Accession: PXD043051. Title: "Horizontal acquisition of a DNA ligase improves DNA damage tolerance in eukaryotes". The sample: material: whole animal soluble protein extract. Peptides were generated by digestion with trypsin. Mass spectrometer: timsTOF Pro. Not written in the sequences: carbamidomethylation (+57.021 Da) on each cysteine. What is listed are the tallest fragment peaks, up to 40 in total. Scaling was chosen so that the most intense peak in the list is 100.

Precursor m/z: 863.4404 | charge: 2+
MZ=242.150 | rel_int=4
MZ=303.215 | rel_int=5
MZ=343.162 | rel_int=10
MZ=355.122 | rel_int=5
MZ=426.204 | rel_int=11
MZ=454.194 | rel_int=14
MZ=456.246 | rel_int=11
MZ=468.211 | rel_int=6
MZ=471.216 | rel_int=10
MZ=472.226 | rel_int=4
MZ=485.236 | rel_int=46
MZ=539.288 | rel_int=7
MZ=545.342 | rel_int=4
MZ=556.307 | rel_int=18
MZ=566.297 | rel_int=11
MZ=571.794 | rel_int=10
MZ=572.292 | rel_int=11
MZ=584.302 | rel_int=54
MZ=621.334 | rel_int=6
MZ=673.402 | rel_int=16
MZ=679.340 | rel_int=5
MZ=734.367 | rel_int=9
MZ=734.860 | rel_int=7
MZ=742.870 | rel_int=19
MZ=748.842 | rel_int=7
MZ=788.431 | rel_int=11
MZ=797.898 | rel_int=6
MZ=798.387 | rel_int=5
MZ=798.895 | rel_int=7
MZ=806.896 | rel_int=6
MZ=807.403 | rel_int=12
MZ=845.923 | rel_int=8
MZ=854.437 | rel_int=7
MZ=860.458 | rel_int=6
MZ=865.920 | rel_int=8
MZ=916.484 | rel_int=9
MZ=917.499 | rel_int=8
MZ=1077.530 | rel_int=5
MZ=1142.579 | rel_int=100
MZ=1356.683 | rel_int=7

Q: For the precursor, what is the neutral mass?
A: (m/z − 1.00728) × 2 = 1724.866 Da.

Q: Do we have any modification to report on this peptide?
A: No reportable modification.

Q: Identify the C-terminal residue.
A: R, arginine.

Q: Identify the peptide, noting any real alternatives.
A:
  IQQDVPEGADQIEKR	99%

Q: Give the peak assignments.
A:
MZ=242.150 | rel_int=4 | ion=b2
MZ=303.215 | rel_int=5 | ion=y2
MZ=343.162 | rel_int=10 | ion=int QDV
MZ=355.122 | rel_int=5 | ion=unassigned
MZ=426.204 | rel_int=11 | ion=unassigned
MZ=454.194 | rel_int=14 | ion=unassigned
MZ=456.246 | rel_int=11 | ion=unassigned
MZ=468.211 | rel_int=6 | ion=b4-NH3
MZ=471.216 | rel_int=10 | ion=unassigned
MZ=472.226 | rel_int=4 | ion=unassigned
MZ=485.236 | rel_int=46 | ion=b4
MZ=539.288 | rel_int=7 | ion=unassigned
MZ=545.342 | rel_int=4 | ion=y4
MZ=556.307 | rel_int=18 | ion=a5
MZ=566.297 | rel_int=11 | ion=b5-H2O
MZ=571.794 | rel_int=10 | ion=y10++
MZ=572.292 | rel_int=11 | ion=y10++ iso1
MZ=584.302 | rel_int=54 | ion=b5
MZ=621.334 | rel_int=6 | ion=y11++
MZ=673.402 | rel_int=16 | ion=y5
MZ=679.340 | rel_int=5 | ion=unassigned
MZ=734.367 | rel_int=9 | ion=y13-NH3++
MZ=734.860 | rel_int=7 | ion=unassigned
MZ=742.870 | rel_int=19 | ion=y13++
MZ=748.842 | rel_int=7 | ion=unassigned
MZ=788.431 | rel_int=11 | ion=y6
MZ=797.898 | rel_int=6 | ion=y14-H2O++
MZ=798.387 | rel_int=5 | ion=y14-NH3++
MZ=798.895 | rel_int=7 | ion=y14-NH3++ iso1
MZ=806.896 | rel_int=6 | ion=y14++
MZ=807.403 | rel_int=12 | ion=y14++ iso1
MZ=845.923 | rel_int=8 | ion=unassigned
MZ=854.437 | rel_int=7 | ion=prec-H2O++
MZ=860.458 | rel_int=6 | ion=unassigned
MZ=865.920 | rel_int=8 | ion=unassigned
MZ=916.484 | rel_int=9 | ion=y8
MZ=917.499 | rel_int=8 | ion=unassigned
MZ=1077.530 | rel_int=5 | ion=unassigned
MZ=1142.579 | rel_int=100 | ion=y10
MZ=1356.683 | rel_int=7 | ion=y12

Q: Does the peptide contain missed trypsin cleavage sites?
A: Yes, 1; the enzyme did not cut after K14.

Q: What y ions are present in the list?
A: y2, y4, y5, y6, y8, y10, y11, y12, y13 and y14.

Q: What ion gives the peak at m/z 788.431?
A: At m/z 788.431 the ion is y6, which denotes the last 6 residues (DQIEKR), charge 1+.

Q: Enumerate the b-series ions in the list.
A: b2, b4 and b5.